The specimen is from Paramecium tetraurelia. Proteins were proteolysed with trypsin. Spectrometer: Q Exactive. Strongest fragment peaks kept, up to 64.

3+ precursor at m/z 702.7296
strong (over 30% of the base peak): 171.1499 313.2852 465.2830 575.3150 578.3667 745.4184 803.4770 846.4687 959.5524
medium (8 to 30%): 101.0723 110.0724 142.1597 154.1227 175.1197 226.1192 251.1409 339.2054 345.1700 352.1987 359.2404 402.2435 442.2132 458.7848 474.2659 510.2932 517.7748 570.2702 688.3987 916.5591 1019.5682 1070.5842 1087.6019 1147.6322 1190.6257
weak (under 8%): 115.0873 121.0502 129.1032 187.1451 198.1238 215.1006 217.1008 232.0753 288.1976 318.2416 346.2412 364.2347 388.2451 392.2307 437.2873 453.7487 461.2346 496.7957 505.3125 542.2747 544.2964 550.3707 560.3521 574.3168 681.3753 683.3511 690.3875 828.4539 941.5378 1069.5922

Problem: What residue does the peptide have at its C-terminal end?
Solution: R, that is, arginine.

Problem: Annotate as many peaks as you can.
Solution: 101.0723 is imm. Q | 110.0724 is imm. H | 175.1197 is y1 | 187.1451 is a2 | 198.1238 is internal PQ-CO | 217.1008 is internal LC | 226.1192 is internal PQ | 232.0753 is internal CQ | 288.1976 is y2 | 339.2054 is internal IPQ | 352.1987 is b3 | 359.2404 is y3 | 364.2347 is internal IHL | 402.2435 is b7++ | 437.2873 is a4 | 442.2132 is internal PQLC | 458.7848 is b8++ | 465.2830 is b4 | 474.2659 is y4 | 510.2932 is b9++ | 550.3707 is a5 | 560.3521 is b5-H2O | 570.2702 is internal PQLCQ | 574.3168 is b10++ | 575.3150 is y5 | 578.3667 is b5 | 681.3753 is b12++ | 683.3511 is internal PQLCQL | 688.3987 is y6 | 745.4184 is y7 | 803.4770 is b7 | 828.4539 is y8-H2O | 846.4687 is y8 | 916.5591 is b8 | 941.5378 is y9-H2O | 959.5524 is y9 | 1019.5682 is b9 | 1069.5922 is y10-H2O | 1070.5842 is y10-NH3 | 1087.6019 is y10 | 1147.6322 is b10 | 1190.6257 is y11

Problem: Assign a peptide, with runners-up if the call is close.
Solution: TIHLIPQLCQLTGLTDAIR
Assignment confidence: high
Close rivals: nothing close

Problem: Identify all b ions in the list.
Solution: b3, b4, b5, b7, b8, b9, b10 and b12.